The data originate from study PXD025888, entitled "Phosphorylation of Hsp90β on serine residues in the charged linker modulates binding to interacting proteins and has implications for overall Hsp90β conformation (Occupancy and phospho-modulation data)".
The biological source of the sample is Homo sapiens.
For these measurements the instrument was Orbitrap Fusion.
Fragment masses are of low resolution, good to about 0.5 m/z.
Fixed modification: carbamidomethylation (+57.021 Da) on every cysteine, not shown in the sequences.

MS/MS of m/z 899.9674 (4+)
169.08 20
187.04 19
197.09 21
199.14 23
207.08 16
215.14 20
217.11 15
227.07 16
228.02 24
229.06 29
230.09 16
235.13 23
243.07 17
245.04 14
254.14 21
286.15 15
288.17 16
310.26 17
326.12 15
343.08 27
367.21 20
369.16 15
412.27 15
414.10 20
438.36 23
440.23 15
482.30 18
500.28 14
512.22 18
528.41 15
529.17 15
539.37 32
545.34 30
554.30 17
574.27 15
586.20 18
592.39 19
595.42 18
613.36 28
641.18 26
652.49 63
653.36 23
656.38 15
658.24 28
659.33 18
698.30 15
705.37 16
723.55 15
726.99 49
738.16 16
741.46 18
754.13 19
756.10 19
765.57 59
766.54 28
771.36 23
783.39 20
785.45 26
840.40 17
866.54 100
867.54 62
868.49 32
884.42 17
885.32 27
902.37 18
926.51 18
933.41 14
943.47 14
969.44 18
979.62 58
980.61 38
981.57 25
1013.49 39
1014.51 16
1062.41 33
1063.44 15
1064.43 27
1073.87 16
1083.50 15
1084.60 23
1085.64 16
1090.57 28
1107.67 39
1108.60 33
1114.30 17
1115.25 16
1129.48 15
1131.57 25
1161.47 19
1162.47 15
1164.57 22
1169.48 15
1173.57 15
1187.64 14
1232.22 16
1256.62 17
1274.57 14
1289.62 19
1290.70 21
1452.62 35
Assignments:
254.14	y(2) +VK[Label:13C(6)15N(2)]
367.21	y(3) +I
438.36	y(4) +A
539.37	y(5) +T
652.49	y(6) +L
765.57	y(7) +L
866.54	y(8) +T
979.62	y(9) +L
1107.67	y(10) +Q
554.30	y(10)++
229.06	b(2) +ID
343.08	b(3) +N
414.10	b(4) +A
529.17	b(5) +D
658.24	b(6) +E
771.36	b(7) +L
884.42	b(8) +L
1013.49	b(9) +E
326.12	b(3)-NH3
641.18	b(6)-NH3
1083.50	b(10)-NH3
653.36	y(6) 13C
766.54	y(7) 13C
867.54	y(8) 13C
980.61	y(9) 13C
1014.51	b(9) 13C
1108.60	y(10) 13C
Candidate: IDNADELLESFLEGFHDESTQVQLTLLTAIVK[Label:13C(6)15N(2)] 0.99
Molecular formula: C154[13C]6H254N36[15N]2O55 | Intensity explained: 39% | Bonds covered: 17 of 31 | Protein: AP-2 complex subunit beta (AP2B1, P63010) | Taxon: Homo sapiens | Precursor neutral mass: 3595.840 Da | Order not fixed by the main ion series: I1-D2, S10-V22, V31-K32